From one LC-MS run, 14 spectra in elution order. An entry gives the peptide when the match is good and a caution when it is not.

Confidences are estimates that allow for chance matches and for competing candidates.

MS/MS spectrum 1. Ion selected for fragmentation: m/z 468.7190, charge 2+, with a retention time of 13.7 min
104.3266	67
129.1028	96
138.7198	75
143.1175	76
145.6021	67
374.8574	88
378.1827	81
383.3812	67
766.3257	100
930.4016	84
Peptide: VAC(cam)EVC(cam)AK (likely)
Assignments:
129.1028	y1-H2O
143.1175	a2
378.1827	y3
766.3257	y6

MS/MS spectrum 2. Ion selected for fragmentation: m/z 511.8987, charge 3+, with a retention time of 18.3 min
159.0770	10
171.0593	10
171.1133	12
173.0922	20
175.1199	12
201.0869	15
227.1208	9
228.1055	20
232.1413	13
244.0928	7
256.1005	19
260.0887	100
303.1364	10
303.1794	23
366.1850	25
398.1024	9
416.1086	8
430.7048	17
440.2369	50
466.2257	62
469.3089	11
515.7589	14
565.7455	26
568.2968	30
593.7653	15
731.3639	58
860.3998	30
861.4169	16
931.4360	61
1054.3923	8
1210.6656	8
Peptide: NNKSDDEIDNVDR (toss-up)
Assignments:
175.1199	y1
366.1850	y6(2+)
430.7048	y7(2+)
731.3639	y6
860.3998	y7

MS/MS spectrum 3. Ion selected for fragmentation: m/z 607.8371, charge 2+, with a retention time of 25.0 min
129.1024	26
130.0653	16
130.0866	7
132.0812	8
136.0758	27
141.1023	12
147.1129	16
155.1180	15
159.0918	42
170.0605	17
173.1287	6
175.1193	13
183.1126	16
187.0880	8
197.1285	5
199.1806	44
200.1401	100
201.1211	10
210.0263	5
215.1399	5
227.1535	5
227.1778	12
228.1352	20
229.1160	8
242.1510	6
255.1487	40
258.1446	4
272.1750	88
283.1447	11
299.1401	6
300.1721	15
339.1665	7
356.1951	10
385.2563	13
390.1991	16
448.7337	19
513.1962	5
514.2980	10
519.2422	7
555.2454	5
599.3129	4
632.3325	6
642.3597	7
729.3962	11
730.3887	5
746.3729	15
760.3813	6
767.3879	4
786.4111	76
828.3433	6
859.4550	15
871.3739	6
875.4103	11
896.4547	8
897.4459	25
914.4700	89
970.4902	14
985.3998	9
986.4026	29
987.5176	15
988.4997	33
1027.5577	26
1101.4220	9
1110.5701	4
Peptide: IILDEQINEK (very likely)
Assignments:
129.1024	y1-H2O
130.0866	y1-NH3
147.1129	y1
199.1806	a2
227.1778	b2
258.1446	y2-H2O
390.1991	y3
599.3129	prec-NH3(2+)
760.3813	y6
875.4103	y7
970.4902	y8-H2O
988.4997	y8
Probable second peptide in the scan: WLQGSQELPR, 2+, precursor 607.32. Ions: y1 175.1193, b2 300.1721, y3 385.2563, y4 514.2980, y5 642.3597, y7 786.4111, y8 914.4700, y9 1027.5577

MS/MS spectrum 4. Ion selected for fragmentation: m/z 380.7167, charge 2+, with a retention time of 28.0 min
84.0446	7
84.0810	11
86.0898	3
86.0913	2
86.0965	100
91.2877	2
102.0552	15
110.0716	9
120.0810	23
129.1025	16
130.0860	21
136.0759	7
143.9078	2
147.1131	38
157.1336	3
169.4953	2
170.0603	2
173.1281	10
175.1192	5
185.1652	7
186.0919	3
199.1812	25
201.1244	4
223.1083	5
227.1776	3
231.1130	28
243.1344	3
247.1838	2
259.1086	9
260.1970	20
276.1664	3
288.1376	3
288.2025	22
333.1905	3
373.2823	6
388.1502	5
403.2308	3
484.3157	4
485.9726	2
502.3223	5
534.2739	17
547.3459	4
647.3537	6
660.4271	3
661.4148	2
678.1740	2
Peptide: GSNELLK (toss-up)
Assignments:
84.0446	imm(E-H2O)
84.0810	imm(K-NH3)
86.0965	imm(L/I)
102.0552	imm(E)
129.1025	y1-H2O
130.0860	y1-NH3
147.1131	y1
199.1812	int(LL-CO)
227.1776	int(LL)
231.1130	a3
243.1344	int(EL)
259.1086	b3
260.1970	y2
373.2823	y3
388.1502	b4
484.3157	y4-H2O
502.3223	y4

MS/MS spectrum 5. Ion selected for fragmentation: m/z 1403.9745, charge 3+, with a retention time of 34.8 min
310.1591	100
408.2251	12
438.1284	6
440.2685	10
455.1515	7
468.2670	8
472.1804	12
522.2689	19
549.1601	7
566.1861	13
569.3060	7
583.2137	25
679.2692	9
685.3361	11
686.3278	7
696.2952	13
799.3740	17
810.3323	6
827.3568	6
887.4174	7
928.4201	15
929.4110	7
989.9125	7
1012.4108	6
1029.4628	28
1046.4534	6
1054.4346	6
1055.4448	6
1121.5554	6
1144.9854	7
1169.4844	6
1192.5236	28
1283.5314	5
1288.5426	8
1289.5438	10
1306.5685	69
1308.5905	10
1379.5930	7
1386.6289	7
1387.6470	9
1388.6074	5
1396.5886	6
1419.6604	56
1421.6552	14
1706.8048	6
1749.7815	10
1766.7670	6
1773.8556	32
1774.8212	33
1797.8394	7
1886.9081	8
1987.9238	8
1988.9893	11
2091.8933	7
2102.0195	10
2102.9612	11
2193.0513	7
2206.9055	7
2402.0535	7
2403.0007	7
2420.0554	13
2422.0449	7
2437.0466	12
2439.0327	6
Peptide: no reliable match

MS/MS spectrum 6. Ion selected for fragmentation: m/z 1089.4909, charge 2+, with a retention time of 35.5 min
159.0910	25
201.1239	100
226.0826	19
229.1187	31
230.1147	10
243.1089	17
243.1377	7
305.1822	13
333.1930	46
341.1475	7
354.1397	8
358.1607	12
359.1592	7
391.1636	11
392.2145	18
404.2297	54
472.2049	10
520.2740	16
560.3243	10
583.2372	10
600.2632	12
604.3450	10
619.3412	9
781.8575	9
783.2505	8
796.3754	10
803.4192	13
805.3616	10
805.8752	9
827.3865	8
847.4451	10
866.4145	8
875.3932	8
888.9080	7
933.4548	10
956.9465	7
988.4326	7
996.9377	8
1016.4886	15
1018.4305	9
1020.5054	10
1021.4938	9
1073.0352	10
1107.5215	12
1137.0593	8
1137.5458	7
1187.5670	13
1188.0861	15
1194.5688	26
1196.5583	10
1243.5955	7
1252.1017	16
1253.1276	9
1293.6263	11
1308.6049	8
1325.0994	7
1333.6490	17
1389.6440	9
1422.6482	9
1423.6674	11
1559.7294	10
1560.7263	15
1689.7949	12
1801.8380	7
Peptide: no reliable match

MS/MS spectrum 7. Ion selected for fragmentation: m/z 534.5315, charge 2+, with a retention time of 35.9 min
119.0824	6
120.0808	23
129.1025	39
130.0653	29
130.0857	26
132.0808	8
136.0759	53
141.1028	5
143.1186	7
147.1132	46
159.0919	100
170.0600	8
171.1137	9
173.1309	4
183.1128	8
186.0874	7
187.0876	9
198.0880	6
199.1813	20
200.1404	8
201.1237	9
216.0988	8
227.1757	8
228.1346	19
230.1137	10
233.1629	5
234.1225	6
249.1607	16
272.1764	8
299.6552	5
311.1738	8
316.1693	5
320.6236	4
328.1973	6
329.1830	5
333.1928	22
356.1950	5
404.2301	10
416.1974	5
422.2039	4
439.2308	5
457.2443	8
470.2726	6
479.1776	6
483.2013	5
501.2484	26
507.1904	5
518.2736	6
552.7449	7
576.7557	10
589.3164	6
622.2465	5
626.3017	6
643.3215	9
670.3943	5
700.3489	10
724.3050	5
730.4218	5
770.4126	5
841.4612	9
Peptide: none found

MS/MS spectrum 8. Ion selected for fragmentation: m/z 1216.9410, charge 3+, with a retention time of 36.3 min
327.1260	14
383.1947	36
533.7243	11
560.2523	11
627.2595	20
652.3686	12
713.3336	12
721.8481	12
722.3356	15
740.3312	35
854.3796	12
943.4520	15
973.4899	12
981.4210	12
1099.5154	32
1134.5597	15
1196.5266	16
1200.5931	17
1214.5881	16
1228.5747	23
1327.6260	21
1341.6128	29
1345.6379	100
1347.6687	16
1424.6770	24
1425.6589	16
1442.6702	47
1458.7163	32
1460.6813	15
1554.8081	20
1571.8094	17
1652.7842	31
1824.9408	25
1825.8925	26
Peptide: unidentified

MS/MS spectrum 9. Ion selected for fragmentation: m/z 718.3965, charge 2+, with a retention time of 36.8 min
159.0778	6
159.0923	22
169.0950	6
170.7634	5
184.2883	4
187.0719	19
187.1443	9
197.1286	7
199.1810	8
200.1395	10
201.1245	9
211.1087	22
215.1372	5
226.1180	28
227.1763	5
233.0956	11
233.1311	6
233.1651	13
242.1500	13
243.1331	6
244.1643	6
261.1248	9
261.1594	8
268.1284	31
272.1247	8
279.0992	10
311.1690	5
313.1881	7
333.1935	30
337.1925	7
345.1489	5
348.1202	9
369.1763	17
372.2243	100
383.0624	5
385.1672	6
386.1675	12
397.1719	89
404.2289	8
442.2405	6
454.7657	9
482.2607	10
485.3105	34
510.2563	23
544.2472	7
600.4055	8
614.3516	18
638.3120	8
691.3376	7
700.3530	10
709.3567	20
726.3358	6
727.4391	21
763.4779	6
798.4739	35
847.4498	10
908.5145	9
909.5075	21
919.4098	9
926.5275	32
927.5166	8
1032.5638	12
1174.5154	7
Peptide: no peptide assigned

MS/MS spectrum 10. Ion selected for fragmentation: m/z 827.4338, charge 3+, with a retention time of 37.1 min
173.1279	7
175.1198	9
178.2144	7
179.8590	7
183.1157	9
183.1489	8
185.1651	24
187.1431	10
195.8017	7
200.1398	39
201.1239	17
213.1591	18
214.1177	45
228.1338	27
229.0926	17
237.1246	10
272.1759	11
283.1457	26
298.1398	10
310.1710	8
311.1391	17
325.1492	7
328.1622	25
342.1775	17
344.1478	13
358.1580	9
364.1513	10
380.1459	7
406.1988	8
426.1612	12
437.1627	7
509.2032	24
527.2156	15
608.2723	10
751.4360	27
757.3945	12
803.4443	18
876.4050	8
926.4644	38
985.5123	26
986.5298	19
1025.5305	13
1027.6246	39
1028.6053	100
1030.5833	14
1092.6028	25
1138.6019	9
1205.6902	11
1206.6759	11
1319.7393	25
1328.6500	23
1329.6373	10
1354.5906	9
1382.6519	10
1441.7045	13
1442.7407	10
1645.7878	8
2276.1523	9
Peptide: VNNINTYDNININNIFTDIKK (very likely)
Assignments:
214.1177	b2
311.1391	b3-NH3
328.1622	b3
751.4360	y6
1092.6028	y9
1205.6902	y10
1319.7393	y11

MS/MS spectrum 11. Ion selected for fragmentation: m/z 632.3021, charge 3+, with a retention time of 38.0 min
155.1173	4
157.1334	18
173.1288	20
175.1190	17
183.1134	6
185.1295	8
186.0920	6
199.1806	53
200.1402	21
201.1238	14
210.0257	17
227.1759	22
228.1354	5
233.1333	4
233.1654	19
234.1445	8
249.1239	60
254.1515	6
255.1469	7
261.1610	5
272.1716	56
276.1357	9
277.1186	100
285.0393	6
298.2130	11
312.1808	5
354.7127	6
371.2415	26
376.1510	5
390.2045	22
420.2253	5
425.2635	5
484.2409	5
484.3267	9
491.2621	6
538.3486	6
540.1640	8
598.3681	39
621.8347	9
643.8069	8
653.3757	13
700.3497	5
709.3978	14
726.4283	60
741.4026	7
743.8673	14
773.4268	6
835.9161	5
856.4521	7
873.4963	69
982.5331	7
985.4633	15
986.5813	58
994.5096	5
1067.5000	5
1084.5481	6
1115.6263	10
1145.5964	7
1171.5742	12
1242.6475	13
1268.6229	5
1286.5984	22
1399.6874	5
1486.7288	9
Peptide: none found
Some peaks fit a peptide that may have been co-isolated: FELFQNIVPR, 2+, precursor 631.85. Ions: y1 175.1190, y2 272.1716, b2 277.1186, y3 371.2415, b3 390.2045, y4 484.3267, y5 598.3681, y6 726.4283, y7 873.4963, y8 986.5813, y9 1115.6263

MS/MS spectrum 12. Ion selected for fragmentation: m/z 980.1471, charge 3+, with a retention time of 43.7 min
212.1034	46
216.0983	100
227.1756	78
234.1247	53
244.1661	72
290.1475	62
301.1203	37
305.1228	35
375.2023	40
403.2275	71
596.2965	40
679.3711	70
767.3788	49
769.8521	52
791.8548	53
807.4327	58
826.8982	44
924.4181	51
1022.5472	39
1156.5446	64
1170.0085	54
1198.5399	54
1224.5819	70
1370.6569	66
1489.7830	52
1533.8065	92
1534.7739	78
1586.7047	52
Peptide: unidentified

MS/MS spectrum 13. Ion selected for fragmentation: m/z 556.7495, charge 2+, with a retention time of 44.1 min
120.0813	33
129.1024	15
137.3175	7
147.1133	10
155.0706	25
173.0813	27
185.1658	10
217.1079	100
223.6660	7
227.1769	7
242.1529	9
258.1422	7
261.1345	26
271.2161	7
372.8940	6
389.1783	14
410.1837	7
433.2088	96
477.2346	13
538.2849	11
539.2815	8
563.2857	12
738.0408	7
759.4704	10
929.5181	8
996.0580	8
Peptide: none found

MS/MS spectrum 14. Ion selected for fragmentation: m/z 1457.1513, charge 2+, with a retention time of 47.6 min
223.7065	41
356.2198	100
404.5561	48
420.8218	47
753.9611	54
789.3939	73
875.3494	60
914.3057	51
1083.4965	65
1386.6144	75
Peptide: IIEIDEENFNYFTSDMYFSNFFK (toss-up)
Assignments:
356.2198	b3
789.3939	y6
1083.4965	y8
1386.6144	y11

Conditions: Experimental condition: organism: Plasmodium falciparum; strain: NF54; extract: streptavidin pull-down of biotinylated proteins; method: nanoLC-MS/MS Orbitrap Exploris 480 DDA positive mode. The digestion used trypsin. The fragments were produced by HCD.